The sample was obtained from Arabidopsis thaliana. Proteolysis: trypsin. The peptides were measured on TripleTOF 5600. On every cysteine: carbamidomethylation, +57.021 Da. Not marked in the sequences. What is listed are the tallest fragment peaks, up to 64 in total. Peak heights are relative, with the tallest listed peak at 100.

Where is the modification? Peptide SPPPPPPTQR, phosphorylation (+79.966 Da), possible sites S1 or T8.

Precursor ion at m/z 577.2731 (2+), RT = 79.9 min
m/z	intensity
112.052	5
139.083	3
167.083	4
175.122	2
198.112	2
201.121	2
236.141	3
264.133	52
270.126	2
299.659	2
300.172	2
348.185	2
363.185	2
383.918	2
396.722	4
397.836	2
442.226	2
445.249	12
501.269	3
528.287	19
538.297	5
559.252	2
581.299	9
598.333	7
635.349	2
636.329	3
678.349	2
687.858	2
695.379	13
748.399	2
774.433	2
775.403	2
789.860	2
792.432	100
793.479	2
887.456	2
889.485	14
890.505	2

The answer is S1, corresponding to S(ph)PPPPPPTQR. Modification at S1 explains y6 at 695.379, y7 at 792.432 and y8 at 889.485; modification at T8 does not.

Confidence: secure, 99%
Peak annotations: {"b2-H3PO4": 167.083, "y1": 175.122, "b3-H3PO4": 264.133, "y7^2": 396.722, "y8^2": 445.249, "y4": 501.269, "prec-H3PO4^2": 528.287, "y5-NH3": 581.299, "y5": 598.333, "y6-NH3": 678.349, "y6": 695.379, "y7-H2O": 774.433, "y7-NH3": 775.403, "y7": 792.432, "y8": 889.485}